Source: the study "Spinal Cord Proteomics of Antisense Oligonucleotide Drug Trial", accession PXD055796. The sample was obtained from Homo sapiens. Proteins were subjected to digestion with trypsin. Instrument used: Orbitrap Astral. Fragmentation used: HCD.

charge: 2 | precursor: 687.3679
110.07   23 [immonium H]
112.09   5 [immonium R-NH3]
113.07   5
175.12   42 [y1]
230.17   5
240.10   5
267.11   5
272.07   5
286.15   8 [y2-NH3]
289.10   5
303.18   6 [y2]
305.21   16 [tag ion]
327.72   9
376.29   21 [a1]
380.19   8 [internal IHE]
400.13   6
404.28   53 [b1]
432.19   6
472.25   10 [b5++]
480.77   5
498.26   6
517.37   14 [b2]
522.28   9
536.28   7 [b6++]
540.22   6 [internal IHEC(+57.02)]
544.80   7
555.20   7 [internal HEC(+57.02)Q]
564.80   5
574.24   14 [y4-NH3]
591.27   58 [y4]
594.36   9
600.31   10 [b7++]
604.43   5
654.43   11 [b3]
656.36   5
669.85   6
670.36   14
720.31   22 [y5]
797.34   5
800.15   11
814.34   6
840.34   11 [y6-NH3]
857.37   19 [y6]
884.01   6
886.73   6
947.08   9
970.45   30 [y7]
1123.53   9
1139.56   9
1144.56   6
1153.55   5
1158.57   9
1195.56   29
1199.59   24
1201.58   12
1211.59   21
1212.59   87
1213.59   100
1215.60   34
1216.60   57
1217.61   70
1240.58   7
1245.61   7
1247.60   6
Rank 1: (+304.21)-VIHEC(+57.02)QQR (prob. 0.99)
Modifications: a TMTpro tag on the N-terminus and carbamidomethylation on C5
Elemental formula: C51[13C]7H97N17[15N]2O17S
Error: +0.5 ppm
Explained intensity: 38%
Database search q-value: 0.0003
From protein: Cullin-2 (CUL2, Q13617)
Position in protein: 262-269
Organism: Homo sapiens
Neutral mass: 1372.721 Da
Order not fixed by the main ion series: none